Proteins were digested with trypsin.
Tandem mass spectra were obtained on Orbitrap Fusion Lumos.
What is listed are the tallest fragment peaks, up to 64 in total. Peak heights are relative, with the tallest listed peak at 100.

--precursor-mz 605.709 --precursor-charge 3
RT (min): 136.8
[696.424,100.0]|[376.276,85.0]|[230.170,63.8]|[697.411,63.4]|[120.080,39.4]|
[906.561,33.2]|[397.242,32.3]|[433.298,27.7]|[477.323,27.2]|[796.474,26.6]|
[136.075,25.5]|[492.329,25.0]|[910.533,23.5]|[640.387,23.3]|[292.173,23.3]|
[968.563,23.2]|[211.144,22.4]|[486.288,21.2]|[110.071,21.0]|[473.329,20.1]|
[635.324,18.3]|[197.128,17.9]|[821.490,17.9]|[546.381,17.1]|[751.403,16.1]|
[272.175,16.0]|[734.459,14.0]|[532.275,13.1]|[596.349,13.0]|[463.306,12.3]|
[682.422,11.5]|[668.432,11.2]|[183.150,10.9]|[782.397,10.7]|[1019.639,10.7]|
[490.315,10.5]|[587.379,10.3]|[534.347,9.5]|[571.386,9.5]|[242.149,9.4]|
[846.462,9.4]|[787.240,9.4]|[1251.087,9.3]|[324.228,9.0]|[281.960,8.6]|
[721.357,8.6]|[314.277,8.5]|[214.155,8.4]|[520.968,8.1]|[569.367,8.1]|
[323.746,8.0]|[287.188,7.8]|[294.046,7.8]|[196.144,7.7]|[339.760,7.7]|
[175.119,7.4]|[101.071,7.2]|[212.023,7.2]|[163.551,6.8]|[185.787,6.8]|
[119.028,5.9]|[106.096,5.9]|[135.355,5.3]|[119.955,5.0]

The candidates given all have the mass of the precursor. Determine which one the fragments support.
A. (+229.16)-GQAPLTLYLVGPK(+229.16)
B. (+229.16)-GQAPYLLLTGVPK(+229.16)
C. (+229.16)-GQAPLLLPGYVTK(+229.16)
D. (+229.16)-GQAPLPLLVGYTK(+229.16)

(D)

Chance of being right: 0.99
What each peak is: {"Q immonium": 101.07, "Y immonium": 136.08, "whole tag": 230.17, "b1": 287.19, "int LPL": 324.23, "y1": 376.28, "b2-H2O": 397.24, "y2": 477.32, "b3": 486.29, "y3": 640.39, "a5": 668.43, "b5": 696.42, "y4": 697.41, "y5": 796.47, "b7": 906.56, "b8": 1019.64}